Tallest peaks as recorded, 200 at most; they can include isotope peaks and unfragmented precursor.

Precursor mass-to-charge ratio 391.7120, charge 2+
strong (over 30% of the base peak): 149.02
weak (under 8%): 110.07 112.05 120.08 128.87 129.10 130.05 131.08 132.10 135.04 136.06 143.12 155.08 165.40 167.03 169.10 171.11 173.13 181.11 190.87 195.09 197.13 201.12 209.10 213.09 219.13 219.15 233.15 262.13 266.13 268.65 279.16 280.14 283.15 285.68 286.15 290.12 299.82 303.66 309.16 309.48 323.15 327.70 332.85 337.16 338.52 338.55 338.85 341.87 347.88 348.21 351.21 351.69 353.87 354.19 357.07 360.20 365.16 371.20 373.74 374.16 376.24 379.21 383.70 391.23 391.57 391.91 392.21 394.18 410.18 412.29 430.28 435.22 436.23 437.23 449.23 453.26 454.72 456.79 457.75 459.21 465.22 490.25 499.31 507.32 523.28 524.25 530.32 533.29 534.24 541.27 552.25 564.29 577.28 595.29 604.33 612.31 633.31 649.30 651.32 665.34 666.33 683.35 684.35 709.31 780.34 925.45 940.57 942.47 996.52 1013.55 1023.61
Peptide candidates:
#1 VAAHGQSL - 0.90
Formula: C33H55N11O11
Mass error: +1.5 ppm
Matched intensity: 12%
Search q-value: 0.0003
Protein: Chromosome alignment-maintaining phosphoprotein 1 (CHAMP1, Q96JM3)
Neutral mass: 781.409 Da
Stretches of unproven order: none
Assignments: 110.07 imm H | 132.10 y1 | 143.12 a2 | 171.11 b2 | 201.12 y2-H2O | 219.13 y2 | 351.21 a4 | 379.21 b4 | 436.23 b5 | 524.25 y5-NH3 | 541.27 y5 | 564.29 b6 | 595.29 y6-NH3 | 612.31 y6 | 633.31 b7-H2O | 651.32 b7 | 665.34 y7-H2O | 666.33 y7-NH3 | 683.35 y7 | 684.35 y7 iso1

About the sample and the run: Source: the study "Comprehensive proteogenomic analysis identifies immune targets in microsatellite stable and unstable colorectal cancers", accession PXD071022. The sample analysed here came from Homo sapiens. Sample details: material: primary tumor tissue (large intestine); clinical group: colorectal adenocarcinoma; extract: HLA class I peptides (W6/32 immunoprecipitation). The experiment did not involve protease digestion of the sample. Source instrument: Orbitrap Ascend.